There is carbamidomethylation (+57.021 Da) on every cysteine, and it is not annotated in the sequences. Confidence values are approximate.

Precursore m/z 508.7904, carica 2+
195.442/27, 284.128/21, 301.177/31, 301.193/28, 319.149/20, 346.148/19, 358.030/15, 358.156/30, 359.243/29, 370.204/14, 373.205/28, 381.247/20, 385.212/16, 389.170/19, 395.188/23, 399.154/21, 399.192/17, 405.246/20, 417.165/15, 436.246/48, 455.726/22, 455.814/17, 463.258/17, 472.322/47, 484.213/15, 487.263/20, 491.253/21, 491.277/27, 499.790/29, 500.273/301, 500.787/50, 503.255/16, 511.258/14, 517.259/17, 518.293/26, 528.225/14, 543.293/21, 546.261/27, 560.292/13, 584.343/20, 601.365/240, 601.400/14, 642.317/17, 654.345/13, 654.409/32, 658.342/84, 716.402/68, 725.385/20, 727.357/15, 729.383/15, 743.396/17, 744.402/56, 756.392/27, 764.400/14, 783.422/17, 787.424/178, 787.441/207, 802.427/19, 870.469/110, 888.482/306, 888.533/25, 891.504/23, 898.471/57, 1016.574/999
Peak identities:
359.243  y3 +LAR
472.322  y4 +I
601.365  y5 +E
716.402  y6 +D
787.424  y7 +A
888.482  y8 +T
658.342  b6
584.343  y5-NH3
385.212  y7-H2O^2
870.469  y8-H2O
399.192  b4-NH3
528.225  b5-NH3
499.790  precursor-H2O^2
500.273  precursor-NH3^2
1016.574  precursor
417.165  TADE internal
Sequence: KTADEILAR 0.99
Molecular formula: C43H77N13O15
Calculated mass: 1015.5662 Da
Mass error: +0.0 ppm
Matched intensity: 66%
Bonds covered: 6 of 8
Measured neutral mass: 1015.566 Da

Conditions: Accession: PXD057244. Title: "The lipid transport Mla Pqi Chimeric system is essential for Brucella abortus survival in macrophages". Species: Brucella abortus. The study characterises Mpc, a lipid transport complex with homology to the Mla and Pqi systems, in Brucella abortus, looking at its roles in envelope stress tolerance, macrophage survival and outer membrane vesicle lipid composition. This proteomics dataset is a Strep-tag pull-down of MpcA from a strain carrying chromosomal MpcA-StrepTag, used to identify its interaction partners. Proteins were digested with trypsin. These spectra were measured on timsTOF Pro.